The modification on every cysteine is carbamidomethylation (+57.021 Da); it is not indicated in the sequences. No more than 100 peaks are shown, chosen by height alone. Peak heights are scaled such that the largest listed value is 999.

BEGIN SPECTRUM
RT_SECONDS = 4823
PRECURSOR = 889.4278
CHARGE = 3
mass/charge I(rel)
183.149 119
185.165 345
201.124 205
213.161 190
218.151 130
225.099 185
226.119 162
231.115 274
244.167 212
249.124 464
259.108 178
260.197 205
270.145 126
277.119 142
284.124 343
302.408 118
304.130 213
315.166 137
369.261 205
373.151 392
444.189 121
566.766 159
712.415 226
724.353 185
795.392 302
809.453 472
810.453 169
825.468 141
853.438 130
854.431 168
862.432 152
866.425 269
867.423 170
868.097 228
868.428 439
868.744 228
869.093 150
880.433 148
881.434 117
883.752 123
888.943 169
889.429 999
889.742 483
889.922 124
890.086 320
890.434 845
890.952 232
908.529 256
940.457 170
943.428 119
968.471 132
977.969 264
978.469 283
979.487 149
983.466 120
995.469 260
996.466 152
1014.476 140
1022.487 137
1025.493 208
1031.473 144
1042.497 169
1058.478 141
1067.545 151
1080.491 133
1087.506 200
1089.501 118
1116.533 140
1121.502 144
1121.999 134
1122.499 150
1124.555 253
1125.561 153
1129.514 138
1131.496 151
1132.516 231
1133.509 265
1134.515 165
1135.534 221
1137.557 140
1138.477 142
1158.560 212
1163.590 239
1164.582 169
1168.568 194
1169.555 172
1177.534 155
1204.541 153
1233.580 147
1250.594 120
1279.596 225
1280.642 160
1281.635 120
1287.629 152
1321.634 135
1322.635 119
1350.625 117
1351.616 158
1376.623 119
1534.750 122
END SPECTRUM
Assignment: LVRPEVDVM[+15.9949]CTAFHDNEETFLK [99%]
Molecular formula: C116H180N30O38S2
Calculated mass: 2665.2516 Da
Explained intensity: 28%
Bond coverage: 10 of 21
Neutral mass: 2665.262 Da
Matched peaks: {"185.165": "a2", "213.161": "b2", "260.197": "y2", "369.261": "b3", "566.766": "y9++", "809.453": "b7", "810.453": "b7 13C", "862.432": "y7-H2O", "868.097": "precursor-CH4SO+++", "868.428": "precursor-CH4SO+++ 13C", "880.433": "y7", "881.434": "y7 13C", "883.752": "precursor-NH3+++", "889.429": "precursor+++", "908.529": "b8", "995.469": "y8", "996.466": "y8 13C", "1121.502": "b19-H2O++", "1121.999": "b19-H2O++ 13C", "1122.499": "b19-H2O++ 13C2", "1132.516": "y9", "1279.596": "y10", "1350.625": "y11", "1534.750": "b13"}

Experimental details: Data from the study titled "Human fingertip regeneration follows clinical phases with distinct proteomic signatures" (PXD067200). Organism(s): Homo sapiens. Human fingertip amputations were treated with a silicone finger cap with a reservoir from which wound fluid was collected at regular intervals during regeneration. Wound fluid proteomes were profiled by gel-based LC-MS/MS to characterize four clinically defined regeneration phases (coagulation, hypergranulation, proliferation, epithelialization). Each wound fluid sample was separated on a gel and cut into several regions that were measured separately. Experimental condition: material: wound fluid; clinical group: fingertip amputation wound; treatment: silicone finger cap. The digesting enzyme was trypsin. MS/MS acquired on Q Exactive HF.